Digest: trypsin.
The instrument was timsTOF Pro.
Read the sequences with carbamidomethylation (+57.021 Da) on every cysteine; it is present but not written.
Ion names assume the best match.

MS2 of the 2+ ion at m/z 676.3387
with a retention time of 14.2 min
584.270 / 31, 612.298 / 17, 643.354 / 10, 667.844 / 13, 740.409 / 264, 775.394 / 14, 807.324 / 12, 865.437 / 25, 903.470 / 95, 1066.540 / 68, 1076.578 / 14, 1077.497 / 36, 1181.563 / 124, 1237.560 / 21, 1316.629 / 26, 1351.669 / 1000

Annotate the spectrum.
m/z 643.354: y6+
m/z 740.409: y7+
m/z 903.470: y8+
m/z 1066.540: y9+
m/z 1181.563: y10+
m/z 1077.497: b9+
m/z 1351.669: parent+

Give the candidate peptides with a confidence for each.
GIDYYPRPN[Deamidated]AGK, probability 85%; alternatively something unlisted, probability 15%

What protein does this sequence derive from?
Uncharacterized protein (AM587_10009344, W2NBK9), residues 46 to 57; number of other genes with the same peptide: 1.

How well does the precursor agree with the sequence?
Calculated m/z 676.3357 implies an error of +4.5 ppm.

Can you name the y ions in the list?
y6, y7, y8, y9 and y10.